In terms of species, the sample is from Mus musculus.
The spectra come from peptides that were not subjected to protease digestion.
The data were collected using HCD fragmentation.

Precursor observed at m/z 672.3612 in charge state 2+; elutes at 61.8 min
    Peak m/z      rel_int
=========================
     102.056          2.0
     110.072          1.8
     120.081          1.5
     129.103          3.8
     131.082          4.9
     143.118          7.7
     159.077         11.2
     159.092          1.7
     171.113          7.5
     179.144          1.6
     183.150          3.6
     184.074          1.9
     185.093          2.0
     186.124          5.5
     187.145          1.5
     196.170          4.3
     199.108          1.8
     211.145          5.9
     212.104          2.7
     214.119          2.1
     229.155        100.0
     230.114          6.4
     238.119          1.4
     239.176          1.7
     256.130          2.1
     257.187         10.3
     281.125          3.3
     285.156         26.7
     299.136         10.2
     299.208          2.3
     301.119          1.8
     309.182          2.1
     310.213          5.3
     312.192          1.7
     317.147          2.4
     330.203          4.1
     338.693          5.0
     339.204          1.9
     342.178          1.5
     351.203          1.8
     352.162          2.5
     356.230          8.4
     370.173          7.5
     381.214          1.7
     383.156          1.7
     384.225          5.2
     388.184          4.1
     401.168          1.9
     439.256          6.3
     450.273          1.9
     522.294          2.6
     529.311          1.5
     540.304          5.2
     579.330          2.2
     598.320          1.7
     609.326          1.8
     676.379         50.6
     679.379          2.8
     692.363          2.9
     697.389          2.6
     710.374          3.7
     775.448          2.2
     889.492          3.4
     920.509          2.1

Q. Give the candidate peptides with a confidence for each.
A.
1. SAASAPLVETSTPL, probability 0.99

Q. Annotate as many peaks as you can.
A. 102.056 imm. E, 131.082 a2+, 159.077 b2+, 171.113 TP-CO internal, 199.108 TP internal, 211.145 y2-H2O+, 212.104 b3-H2O+, 229.155 y2+, 230.114 b3+, 238.119 SAP-H2O internal, 256.130 SAP internal, 299.136 b4-H2O+, 310.213 PLV internal, 312.192 y3-H2O+, 317.147 b4+, 330.203 y3+, 370.173 b5-H2O+, 388.184 b5+, 439.256 PLVE internal, 540.304 PLVET internal, 598.320 b7+, 679.379 b8-H2O+, 697.389 b8+

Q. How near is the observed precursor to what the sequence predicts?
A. Computed m/z 672.3563, giving +7.3 ppm error.

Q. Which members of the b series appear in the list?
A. b2, b3, b4, b5, b7 and b8.

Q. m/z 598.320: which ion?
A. Ion: b7+. m/z: 598.320. Corresponds to the first 7 residues (SAASAPL), charge 1+.

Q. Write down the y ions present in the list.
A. y2 and y3.